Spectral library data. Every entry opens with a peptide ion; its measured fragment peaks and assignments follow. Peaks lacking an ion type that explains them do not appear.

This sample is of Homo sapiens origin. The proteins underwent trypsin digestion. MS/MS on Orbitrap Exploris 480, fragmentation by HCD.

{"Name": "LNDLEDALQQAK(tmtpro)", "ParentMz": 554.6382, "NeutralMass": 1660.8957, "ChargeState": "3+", "msms": [[187.071,35,"int(DA)"],[200.139,40,"a2"],[201.123,89,"int(DL-CO)"],[211.107,78,"b2-NH3"],[226.164,39,"y1(2+)"],[228.134,112,"b2"],[229.118,69,"int(DL)"],[230.077,83,"int(ND)"],[242.149,52,"int(LQ)"],[243.134,65,"int(LE)"],[245.076,48,"int(ED)"],[257.124,37,"int(QQ)"],[298.103,39,"int(EDA-H2O)"],[300.155,83,"int(DAL)"],[305.214,141,"tag ion"],[316.113,77,"int(EDA)"],[326.133,69,"b3-NH3"],[343.160,273,"b3"],[358.160,76,"int(DLE)"],[428.249,41,"a4"],[429.197,67,"int(LEDA)"],[451.319,1000,"y1"],[456.244,47,"b4"],[472.205,60,"int(NDLE)"],[473.186,57,"int(DLED)"],[522.356,719,"y2"],[585.287,49,"b5"],[632.401,84,"y3-H2O"],[633.387,205,"y3-NH3"],[650.414,345,"y3"],[700.315,109,"b6"],[754.322,92,"b7-NH3"],[761.445,209,"y4-NH3"],[771.350,158,"b7"],[778.474,62,"y4"]]}
Est. probability: 99%

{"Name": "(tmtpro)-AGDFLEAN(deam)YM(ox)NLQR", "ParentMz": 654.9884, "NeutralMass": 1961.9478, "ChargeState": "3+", "msms": [[120.081,520,"Imm-F"],[136.075,219,"Imm-Y"],[158.092,24,"y1-NH3"],[175.119,192,"y1"],[187.071,27,"int(AN(deam))"],[215.139,67,"int(LE-CO)"],[243.133,86,"int(LE)"],[251.102,89,"int(N(deam)Y-CO)"],[279.097,25,"int(N(deam)Y)"],[286.150,31,"y2-NH3"],[303.177,80,"y2"],[305.214,114,"tag ion"],[376.251,114,"b1"],[416.260,45,"y3"],[433.273,81,"b2"],[513.278,30,"y4-NH3"],[530.303,100,"y4"],[548.299,574,"b3"],[613.340,111,"y5-CH4SO"],[667.371,106,"a4"],[677.338,112,"y5"],[695.367,1000,"b4"],[776.403,186,"y6-CH4SO"],[780.456,47,"a5"],[808.450,206,"b5"],[840.401,103,"y6"],[891.430,256,"y7-CH4SO"],[909.499,23,"a6"],[937.492,80,"b6"],[955.429,140,"y7"],[962.467,205,"y8-CH4SO"],[1026.464,102,"y8"],[1091.510,102,"y9-CH4SO"],[1155.507,56,"y9"]]}
Est. probability: 99%

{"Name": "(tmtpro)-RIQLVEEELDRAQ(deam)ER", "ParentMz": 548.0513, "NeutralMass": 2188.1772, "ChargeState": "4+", "msms": [[112.087,291,"Imm-R-NH3"],[158.092,139,"y1-NH3"],[175.119,1000,"y1"],[231.161,145,"b1(2+)"],[242.150,93,"int(IQ)"],[259.092,83,"int(EE)"],[304.161,961,"y2"],[305.214,332,"tag ion"],[330.674,867,"y5(2+)"],[351.732,75,"b3(2+)"],[408.274,99,"b4(2+)"],[433.203,88,"y3"],[444.729,406,"y7(2+)"],[457.808,158,"b5(2+)"],[504.240,396,"y4"],[509.250,287,"y8(2+)"],[522.329,424,"b6(2+)"],[543.798,77,"precursor-NH3(4+)"],[557.372,200,"b2-NH3"],[573.772,299,"y9(2+)"],[574.398,89,"b2"],[586.850,511,"b7(2+)"],[629.347,337,"b13(3+)"],[638.293,362,"y10(2+)"],[643.314,172,"y5-NH3"],[651.371,591,"b8(2+)"],[672.358,206,"b14(3+)"],[685.431,207,"b3-NH3"],[687.827,398,"y11(2+)"],[744.368,296,"y12(2+)"],[758.341,379,"y6-NH3"],[765.426,225,"b10(2+)"],[798.514,93,"b4-NH3"],[799.885,126,"y13-NH3(2+)"],[808.396,157,"y13(2+)"],[864.942,377,"y14(2+)"],[871.426,180,"y7-NH3"],[1000.465,93,"y8-NH3"],[1129.510,94,"y9-NH3"],[1258.553,91,"y10-NH3"]]}
Est. probability: 98%

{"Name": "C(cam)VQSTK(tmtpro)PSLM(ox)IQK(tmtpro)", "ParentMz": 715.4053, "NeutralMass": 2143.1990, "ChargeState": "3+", "msms": [[185.092,59,"int(PS)"],[232.111,1000,"a2"],[260.106,340,"b2"],[298.175,60,"int(PSL)"],[305.214,456,"tag ion"],[388.164,189,"b3"],[445.211,140,"int(PSLM(ox))"],[451.319,538,"y1"],[516.345,79,"int(TK(tmtpro)-H2O)"],[534.355,74,"int(TK(tmtpro))"],[561.367,42,"y2-H2O"],[562.350,160,"y2-NH3"],[568.836,109,"y7(2+)"],[579.377,425,"y2"],[603.377,105,"int(STK(tmtpro)-H2O)"],[621.388,125,"int(STK(tmtpro))"],[692.462,299,"y3"],[749.446,148,"int(QSTK(tmtpro))"],[775.498,167,"y4-CH4SO"],[839.498,94,"y4"],[888.579,51,"y5-CH4SO"],[975.616,47,"y6-CH4SO"],[980.551,42,"a6"],[990.527,65,"b6-H2O"],[1008.546,133,"b6"],[1072.668,310,"y7-CH4SO"],[1136.665,166,"y7"]]}
Est. probability: 95%

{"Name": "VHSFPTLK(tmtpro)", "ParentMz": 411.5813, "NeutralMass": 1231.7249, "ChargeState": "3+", "msms": [[110.071,373,"Imm-H"],[120.081,80,"Imm-F"],[171.113,38,"int(PT-CO)"],[181.097,65,"int(PT-H2O)"],[199.108,29,"int(PT)"],[209.140,57,"a2"],[225.098,80,"int(HS)"],[237.134,439,"b2"],[305.214,138,"tag ion"],[306.156,172,"b3-H2O"],[324.166,267,"b3"],[354.156,24,"int(HSF-H2O)"],[372.166,50,"int(HSF)"],[443.240,68,"a4"],[451.319,1000,"y1"],[453.224,232,"b4-H2O"],[471.234,230,"b4"],[564.403,227,"y2"],[651.324,95,"b6-H2O"],[665.451,35,"y3"],[669.335,26,"b6"]]}
Est. probability: 99%